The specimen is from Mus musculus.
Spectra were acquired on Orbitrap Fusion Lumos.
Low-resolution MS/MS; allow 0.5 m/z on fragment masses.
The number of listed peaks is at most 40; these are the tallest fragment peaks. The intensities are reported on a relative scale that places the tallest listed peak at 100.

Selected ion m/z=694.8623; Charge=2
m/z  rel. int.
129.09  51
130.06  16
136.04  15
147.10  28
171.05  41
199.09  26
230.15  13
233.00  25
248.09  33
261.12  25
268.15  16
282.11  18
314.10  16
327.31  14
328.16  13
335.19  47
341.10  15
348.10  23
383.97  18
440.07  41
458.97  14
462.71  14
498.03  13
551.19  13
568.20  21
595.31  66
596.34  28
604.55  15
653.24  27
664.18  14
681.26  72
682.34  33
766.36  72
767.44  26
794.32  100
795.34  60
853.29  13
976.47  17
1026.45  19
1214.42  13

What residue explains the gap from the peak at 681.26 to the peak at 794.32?
gap=113.06; residue=leucine or isoleucine (L/I); residue mass=113.08

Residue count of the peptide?
Its length is 12 residues.

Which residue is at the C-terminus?
Lysine [K].

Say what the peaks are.
y1-H2O at 129.09, immonium Y at 136.04, y1 at 147.10, y2-H2O at 230.15, y2 at 248.09, b2 at 268.15, y3 at 335.19, b6 2+ at 341.10, b4 at 440.07, b5-NH3 at 551.19, b5 at 568.20, y5 at 595.31, y5 M+1 at 596.34, a6 at 653.24, b6-NH3 at 664.18, b6 at 681.26, b6 M+1 at 682.34, b7 at 794.32, b7 M+1 at 795.34, a9 at 1026.45

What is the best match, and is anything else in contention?
#1 [-17.0265]-QRGDQLIPYSTK (99%)

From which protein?
Transmembrane protein 43 (Tmem43, Q9DBS1), residues 267 to 278.